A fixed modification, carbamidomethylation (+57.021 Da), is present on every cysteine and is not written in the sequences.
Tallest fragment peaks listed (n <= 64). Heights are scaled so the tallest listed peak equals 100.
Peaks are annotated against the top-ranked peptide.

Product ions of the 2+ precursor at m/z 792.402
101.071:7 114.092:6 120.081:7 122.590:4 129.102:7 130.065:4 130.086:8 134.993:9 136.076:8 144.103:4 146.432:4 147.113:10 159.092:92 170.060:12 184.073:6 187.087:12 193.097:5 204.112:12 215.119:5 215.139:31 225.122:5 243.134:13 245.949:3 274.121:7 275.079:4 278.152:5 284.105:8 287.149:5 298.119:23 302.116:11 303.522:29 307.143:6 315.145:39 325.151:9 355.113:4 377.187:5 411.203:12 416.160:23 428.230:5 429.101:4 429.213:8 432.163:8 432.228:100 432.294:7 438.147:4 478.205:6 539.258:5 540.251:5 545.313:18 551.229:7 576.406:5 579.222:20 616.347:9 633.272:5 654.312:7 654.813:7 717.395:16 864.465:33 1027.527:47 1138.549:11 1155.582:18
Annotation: imm Q at 101.071, imm F at 120.081, y(1)-H2O at 129.102, y(1)-NH3 at 130.086, imm Y at 136.076, y(1) at 147.113, imm W at 159.092, a(2) at 215.139, b(2)-H2O at 225.122, b(2) at 243.134, y(2) at 278.152, internal WQ-CO at 287.149, internal WQ at 315.145, b(3)-H2O at 411.203, internal IWQ at 428.230, b(3) at 429.213, y(4) at 432.228, internal WQY at 478.205, b(4)-H2O at 539.258, b(4)-NH3 at 540.251, y(5) at 545.313, y(6) at 616.347, y(7) at 717.395, y(8) at 864.465, y(9) at 1027.527, y(10)-NH3 at 1138.549, y(10) at 1155.582
Interpretation: EIWQYFTALPGMK [confident, 99%]
Calculated mass: 1582.7854 Da | Intensity explained: 65% | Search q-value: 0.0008 | Measured neutral mass: 1582.789 Da | Order not shown by the fragments: E1-I2, P10-G11

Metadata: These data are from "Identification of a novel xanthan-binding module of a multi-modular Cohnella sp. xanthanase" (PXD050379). The sample material stems from Cohnella sp. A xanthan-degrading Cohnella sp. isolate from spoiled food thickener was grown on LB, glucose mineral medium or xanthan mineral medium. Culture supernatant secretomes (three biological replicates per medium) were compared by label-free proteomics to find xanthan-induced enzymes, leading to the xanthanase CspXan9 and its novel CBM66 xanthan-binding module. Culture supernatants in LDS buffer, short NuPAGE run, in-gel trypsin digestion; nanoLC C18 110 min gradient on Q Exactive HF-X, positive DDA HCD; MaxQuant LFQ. Conditions of this sample: strain: 56 VKM B-36720; genome: JAZDQE000000000; material: culture supernatant (secretome); extract: in-gel tryptic digest. enzyme=trypsin. The technique used to fragment the peptides was HCD.